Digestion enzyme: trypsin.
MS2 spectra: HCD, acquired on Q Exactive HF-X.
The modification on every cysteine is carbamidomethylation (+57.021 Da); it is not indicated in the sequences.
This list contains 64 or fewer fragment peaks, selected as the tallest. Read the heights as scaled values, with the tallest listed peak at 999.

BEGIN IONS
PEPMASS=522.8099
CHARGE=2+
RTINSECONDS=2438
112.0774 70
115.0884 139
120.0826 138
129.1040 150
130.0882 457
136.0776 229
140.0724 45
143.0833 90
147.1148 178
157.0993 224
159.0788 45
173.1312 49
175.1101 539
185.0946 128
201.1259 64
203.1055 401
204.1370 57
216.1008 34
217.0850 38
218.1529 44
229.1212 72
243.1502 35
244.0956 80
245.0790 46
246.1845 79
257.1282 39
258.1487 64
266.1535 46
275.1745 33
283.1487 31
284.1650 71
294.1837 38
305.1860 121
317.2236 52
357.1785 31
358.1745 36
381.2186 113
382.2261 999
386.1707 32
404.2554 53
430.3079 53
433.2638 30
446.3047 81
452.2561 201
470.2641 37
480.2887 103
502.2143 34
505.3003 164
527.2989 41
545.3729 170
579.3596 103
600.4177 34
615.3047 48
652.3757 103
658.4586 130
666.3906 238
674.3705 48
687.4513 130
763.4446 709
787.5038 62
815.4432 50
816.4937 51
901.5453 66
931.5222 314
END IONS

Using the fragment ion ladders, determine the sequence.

Precursor (2+) at m/z 522.8099: neutral mass 1043.605 Da.

y series, read from the C-terminus, starting from water plus a proton (19.018):
y1 147.1148: +128.0970 = K
y2 218.1529: +71.0381 = A
y3 317.2236: +99.0707 = V
y4 430.3079: +113.0843 = L/I
y6 600.4177: +170.1098 = a gap (could be A + V, or G + L/I, in either order)
y7 687.4513: +87.0336 = S
y8 816.4937: +129.0424 = E
y9 931.5222: +115.0285 = possibly D
Subtract the last y ion from the whole peptide (MH+): 113.09 = L/I

b fragments, read from the N-terminus, starting with one proton (1.007):
b2 229.1212: +228.1139 = a gap (could be D + L/I, or E + V, in either order)
b ion 615.3047: +386.1835 = a gap, left open

Combined: L[gap 115.0285]ES[gap 170.1098]LVAK. These steps give only the mass of each gap. Any L could be I.

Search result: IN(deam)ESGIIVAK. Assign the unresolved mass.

115.0285 = N(deam) (calculated 115.027)
170.1098 = GI (calculated 170.106)
The whole peptide comes to 1043.586 Da, against 1043.605 measured.

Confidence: 0.99
Peak identities: 129.10 -> y1-H2O+; 130.09 -> y1-NH3+; 147.11 -> y1+; 201.13 -> a2+; 218.15 -> y2+; 229.12 -> b2+; 317.22 -> y3+; 430.31 -> y4+; 600.42 -> y6+; 615.30 -> b6+; 687.45 -> y7+; 816.49 -> y8+; 931.52 -> y9+